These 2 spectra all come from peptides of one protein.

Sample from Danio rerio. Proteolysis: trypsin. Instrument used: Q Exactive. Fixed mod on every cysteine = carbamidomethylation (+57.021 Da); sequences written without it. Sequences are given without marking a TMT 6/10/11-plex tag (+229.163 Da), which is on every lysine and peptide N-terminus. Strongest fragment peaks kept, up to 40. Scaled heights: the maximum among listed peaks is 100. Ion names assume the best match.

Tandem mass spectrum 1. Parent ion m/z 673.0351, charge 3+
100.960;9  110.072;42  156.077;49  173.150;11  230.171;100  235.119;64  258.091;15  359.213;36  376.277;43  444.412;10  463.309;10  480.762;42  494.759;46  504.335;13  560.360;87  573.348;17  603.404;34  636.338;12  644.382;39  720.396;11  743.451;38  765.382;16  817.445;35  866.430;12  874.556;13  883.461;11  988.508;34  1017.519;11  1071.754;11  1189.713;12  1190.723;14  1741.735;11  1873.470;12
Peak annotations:
| m/z | ion |
|---|---|
| 376.277 | y1 |
| 463.309 | y2 |
| 560.360 | y3 |
| 720.396 | y4 |
| 817.445 | y5 |
| 988.508 | b6 |
| 494.759 | b6++ |
| 636.338 | y9-H2O++ |
| 230.171 | intact tag |
Proposed peptide: RVENMELVPCPSK - confident

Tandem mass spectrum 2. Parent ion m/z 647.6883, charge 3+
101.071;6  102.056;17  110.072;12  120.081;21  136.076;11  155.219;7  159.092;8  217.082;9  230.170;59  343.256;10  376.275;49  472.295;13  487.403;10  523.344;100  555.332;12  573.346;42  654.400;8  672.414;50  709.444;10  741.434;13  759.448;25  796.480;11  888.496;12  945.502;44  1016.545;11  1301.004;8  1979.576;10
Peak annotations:
| m/z | ion |
|---|---|
| 376.275 | y1 |
| 523.344 | y2 |
| 709.444 | y4 |
| 796.480 | y5 |
| 343.256 | b1 |
| 472.295 | b2 |
| 573.346 | b3 |
| 672.414 | b4 |
| 759.448 | b5 |
| 888.496 | b6 |
| 945.502 | b7 |
| 1016.545 | b8 |
| 555.332 | b3-H2O |
| 654.400 | b4-H2O |
| 741.434 | b5-H2O |
| 217.082 | internal SE |
| 102.056 | Imm-E |
| 120.081 | Imm-F |
| 230.170 | intact tag |
Proposed peptide: IETVSEGAESSVFK - confident

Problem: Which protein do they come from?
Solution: Villin-1 (vil1, F1QVU3).

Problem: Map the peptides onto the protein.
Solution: RVENMELVPCPSK (24-36), IETVSEGAESSVFK (332-345).

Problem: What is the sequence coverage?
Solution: Coverage by residue: 27 of 834 (3%).